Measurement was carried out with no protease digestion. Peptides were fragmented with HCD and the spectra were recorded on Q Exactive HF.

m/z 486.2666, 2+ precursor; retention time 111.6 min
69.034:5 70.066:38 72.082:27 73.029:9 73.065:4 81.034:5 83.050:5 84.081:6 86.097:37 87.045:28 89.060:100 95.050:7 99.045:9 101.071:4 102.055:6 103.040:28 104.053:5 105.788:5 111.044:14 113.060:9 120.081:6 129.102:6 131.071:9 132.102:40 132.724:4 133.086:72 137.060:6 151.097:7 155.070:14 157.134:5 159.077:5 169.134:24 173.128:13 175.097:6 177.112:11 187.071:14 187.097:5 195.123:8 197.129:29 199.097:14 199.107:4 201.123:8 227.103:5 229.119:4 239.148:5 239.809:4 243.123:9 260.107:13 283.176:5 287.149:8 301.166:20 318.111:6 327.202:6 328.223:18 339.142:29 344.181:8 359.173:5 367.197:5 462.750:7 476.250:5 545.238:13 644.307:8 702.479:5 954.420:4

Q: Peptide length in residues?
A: Peptide length = 9 residues.

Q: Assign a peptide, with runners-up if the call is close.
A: GEMQVVPVL
Confidence: 98%
Lower-ranked matches: -

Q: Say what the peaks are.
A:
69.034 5 ?
70.066 38 imm. P
72.082 27 imm. V
73.029 9 ?
73.065 4 ?
81.034 5 ?
83.050 5 ?
84.081 6 ?
86.097 37 imm. L/I
87.045 28 ?
89.060 100 ?
95.050 7 ?
99.045 9 ?
101.071 4 imm. Q
102.055 6 imm. E
103.040 28 ?
104.053 5 imm. M
105.788 5 ?
111.044 14 ?
113.060 9 ?
120.081 6 ?
129.102 6 ?
131.071 9 ?
132.102 40 y1
132.724 4 ?
133.086 72 ?
137.060 6 ?
151.097 7 ?
155.070 14 ?
157.134 5 ?
159.077 5 a2
169.134 24 ?
173.128 13 ?
175.097 6 ?
177.112 11 ?
187.071 14 b2
187.097 5 ?
195.123 8 ?
197.129 29 ?
199.097 14 ?
199.107 4 ?
201.123 8 ?
227.103 5 ?
229.119 4 ?
239.148 5 ?
239.809 4 ?
243.123 9 ?
260.107 13 ?
283.176 5 ?
287.149 8 ?
301.166 20 ?
318.111 6 b3
327.202 6 QVV internal
328.223 18 y3
339.142 29 ?
344.181 8 ?
359.173 5 MQV internal
367.197 5 ?
462.750 7 ?
476.250 5 ?
545.238 13 b5
644.307 8 b6
702.479 5 ?
954.420 4 ?

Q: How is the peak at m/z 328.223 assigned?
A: m/z 328.223 represents y3, namely the last 3 residues (PVL), charge 1+.